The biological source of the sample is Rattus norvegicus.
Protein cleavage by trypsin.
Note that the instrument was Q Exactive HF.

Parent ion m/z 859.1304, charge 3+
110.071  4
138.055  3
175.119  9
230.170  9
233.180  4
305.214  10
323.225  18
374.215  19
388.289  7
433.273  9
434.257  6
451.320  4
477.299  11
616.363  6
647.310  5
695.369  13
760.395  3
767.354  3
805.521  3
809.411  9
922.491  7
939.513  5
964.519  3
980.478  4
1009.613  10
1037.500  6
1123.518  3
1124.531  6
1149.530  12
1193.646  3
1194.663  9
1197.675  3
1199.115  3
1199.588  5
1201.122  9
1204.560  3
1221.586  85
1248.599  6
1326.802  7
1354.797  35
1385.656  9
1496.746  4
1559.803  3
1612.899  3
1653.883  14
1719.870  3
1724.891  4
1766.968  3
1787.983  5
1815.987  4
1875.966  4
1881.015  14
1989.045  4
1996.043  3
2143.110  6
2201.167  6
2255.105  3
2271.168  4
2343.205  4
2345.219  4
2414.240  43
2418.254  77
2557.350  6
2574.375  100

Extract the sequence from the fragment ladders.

Precursor: m/z 859.1304; charge: 3+; neutral mass: 2574.369 Da.

y series read C-terminus first; origin at water plus a proton (19.018):
y1 175.119: +156.101 = R
y3 374.215: +199.096 = tentatively A + Q, order unknown
y? 647.310: +273.095 = tentatively C(+57.02) + L/I, or S + W, order unknown
y? 760.395: +113.085 = L/I
y? 980.478: +220.083 = tentatively G + Y, order unknown
y? 1037.500: +57.022 = G
y? 1124.531: +87.031 = S
y? 1221.586: +97.055 = P
y? 1653.883: +432.297 = K(+304.21)
y? 1766.968: +113.085 = L/I
y? 1881.015: +114.047 = N
y? 1996.043: +115.028 = D
y? 2143.110: +147.067 = F
Beyond the last y ion, up to the whole peptide (MH+): 432.27 = Q with the terminal +304.21

b series, reading in from the N-terminus, initial value a proton (1.007):
b1 433.273: +432.266 = Q with the terminal +304.21
b3 695.369: +262.096 = tentatively D + F, or M + M, order unknown
b4 809.411: +114.042 = N
b5 922.491: +113.080 = L/I
b6 1354.797: +432.306 = K(+304.21)
b? 1815.987: +461.190 = an unread stretch

Result: (+304.21)-QFDNLK(+304.21)PSG[220.083 Da]L[273.095 Da][199.096 Da]R, incomplete where a mass is shown. L = Leu or Ile.

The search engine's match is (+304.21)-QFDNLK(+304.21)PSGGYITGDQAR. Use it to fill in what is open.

GY accounts for the 220.083 gap (calc. 220.085).
TGD accounts for the 273.095 gap (calc. 273.096).
QA accounts for the 199.096 gap (calc. 199.096).
The whole peptide comes to 2574.369 Da, against 2574.369 measured.

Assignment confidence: 0.99
Peak identities:
* 175.12 = y1 +R
* 374.22 = y3 +QA
* 647.31 = y6 +TGD
* 760.40 = y7 +I
* 980.48 = y9 +GY
* 1037.50 = y10 +G
* 1124.53 = y11 +S
* 1221.59 = y12 +P
* 1653.88 = y13 +K(+304.21)
* 1766.97 = y14 +L
* 1881.02 = y15 +N
* 1996.04 = y16 +D
* 2143.11 = y17 +F
* 433.27 = b1 +(+304.21)-Q
* 695.37 = b3 +FD
* 809.41 = b4 +N
* 922.49 = b5 +L
* 1354.80 = b6 +K(+304.21)
* 1815.99 = b11
* 1204.56 = y12-NH3
* 1326.80 = a6
* 1787.98 = a11
* 305.21 = tag ion